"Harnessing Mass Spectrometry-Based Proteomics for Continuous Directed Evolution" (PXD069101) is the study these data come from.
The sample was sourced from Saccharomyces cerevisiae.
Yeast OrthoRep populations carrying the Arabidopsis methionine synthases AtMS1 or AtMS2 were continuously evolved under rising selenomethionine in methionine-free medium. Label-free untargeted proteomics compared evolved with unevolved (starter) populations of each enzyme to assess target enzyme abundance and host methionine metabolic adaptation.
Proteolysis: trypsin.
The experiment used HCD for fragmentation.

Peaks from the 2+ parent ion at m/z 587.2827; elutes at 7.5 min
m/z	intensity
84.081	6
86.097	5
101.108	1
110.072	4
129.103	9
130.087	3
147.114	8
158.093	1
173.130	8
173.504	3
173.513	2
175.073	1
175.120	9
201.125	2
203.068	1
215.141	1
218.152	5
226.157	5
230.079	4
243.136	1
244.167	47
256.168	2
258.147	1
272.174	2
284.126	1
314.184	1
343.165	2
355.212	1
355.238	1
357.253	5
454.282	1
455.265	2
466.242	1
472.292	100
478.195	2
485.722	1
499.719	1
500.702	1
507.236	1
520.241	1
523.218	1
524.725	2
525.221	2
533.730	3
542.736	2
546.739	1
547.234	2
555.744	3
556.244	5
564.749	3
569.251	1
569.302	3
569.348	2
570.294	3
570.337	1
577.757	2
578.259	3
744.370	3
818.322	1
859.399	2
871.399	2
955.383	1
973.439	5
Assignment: SINDSEQQPR
Assignment confidence: favoured, 70%
Neutral mass: 1172.551 Da
Marked peaks: y1 (175.12), a2 (173.13), y8 (973.44), Imm-L/I (86.10), y6 (744.37), y2 (272.17), b2 (201.13), y7 (859.40), y1-NH3 (158.09)